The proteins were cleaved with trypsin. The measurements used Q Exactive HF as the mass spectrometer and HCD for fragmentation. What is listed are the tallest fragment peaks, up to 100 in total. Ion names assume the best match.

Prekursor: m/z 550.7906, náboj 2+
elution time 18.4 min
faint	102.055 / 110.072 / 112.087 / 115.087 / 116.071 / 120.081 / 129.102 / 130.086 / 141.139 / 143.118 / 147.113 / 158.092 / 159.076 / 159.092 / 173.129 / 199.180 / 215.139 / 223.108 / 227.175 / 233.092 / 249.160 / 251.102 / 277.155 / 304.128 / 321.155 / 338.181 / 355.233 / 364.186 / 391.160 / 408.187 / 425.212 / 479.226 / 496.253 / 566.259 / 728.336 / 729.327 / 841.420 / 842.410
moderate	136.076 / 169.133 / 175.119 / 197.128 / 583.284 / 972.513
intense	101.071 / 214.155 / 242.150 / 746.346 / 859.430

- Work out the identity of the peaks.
  175.119,y1
338.181,y2
425.212,y3
496.253,y4
583.284,y5
746.346,y6
859.430,y7
972.513,y8
242.150,b2
355.233,b3
158.092,y1-NH3
321.155,y2-NH3
408.187,y3-NH3
479.226,y4-NH3
566.259,y5-NH3
728.336,y6-H2O
729.327,y6-NH3
841.420,y7-H2O
842.410,y7-NH3
101.071,a1
214.155,a2
159.076,int SA
199.180,int LI-CO
223.108,int YS-CO
227.175,int LI
233.092,int YS-H2O
249.160,int IY-CO
251.102,int YS
277.155,int IY
364.186,int IYS
112.087,imm(R-NH3)
136.076,imm(Y)

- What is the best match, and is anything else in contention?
  [+57.0215]-ALIYSASYR (prob. 85%)